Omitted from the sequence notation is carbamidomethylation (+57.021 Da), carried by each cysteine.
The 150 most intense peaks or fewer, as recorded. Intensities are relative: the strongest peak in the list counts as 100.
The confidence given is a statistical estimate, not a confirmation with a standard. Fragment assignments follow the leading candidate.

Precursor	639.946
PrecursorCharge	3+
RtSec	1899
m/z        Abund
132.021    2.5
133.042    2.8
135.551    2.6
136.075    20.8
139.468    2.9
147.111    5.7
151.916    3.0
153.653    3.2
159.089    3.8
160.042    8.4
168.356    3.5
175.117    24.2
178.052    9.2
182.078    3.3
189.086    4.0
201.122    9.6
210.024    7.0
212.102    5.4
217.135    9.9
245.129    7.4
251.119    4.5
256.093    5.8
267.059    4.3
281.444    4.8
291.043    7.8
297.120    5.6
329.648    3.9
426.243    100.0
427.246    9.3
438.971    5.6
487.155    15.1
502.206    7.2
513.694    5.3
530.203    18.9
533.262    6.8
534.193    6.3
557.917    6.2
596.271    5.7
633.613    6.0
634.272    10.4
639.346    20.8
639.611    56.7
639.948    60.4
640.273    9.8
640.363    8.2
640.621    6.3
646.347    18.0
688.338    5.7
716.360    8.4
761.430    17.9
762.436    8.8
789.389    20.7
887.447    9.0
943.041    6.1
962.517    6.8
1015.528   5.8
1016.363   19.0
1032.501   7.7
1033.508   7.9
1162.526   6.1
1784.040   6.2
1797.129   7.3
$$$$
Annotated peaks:
  175.117 y1 +R
  426.243 y4 +PGP
  688.338 y6 +FD
  789.389 y7 +T
  212.102 b3 +PGG
  530.203 b6 +SCA
  1016.363 b11
  502.206 a6
  634.272 prec-NH3+++
  487.155 internal-PCGGD
  133.042 C(cam) immonium
  427.246 y4 isotope
Peptide matches:
  PGGSCAPCGGDLTFDPGPR, 0.90
Molecular formula: C79H120N24O28S2
Protein match: Ephrin type-B receptor 4 (EPHB4, P54760)
Taxon: Homo sapiens
Precursor neutral mass: 1916.816 Da

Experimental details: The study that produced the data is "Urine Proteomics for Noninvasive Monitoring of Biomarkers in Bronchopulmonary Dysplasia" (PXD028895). Sample source (organism): Homo sapiens. Experimental condition: material: urine; time: within 72 hours of birth; extract: MStern Blotting tryptic digest. Digest: trypsin. Instrument = Q Exactive; fragmentation = HCD.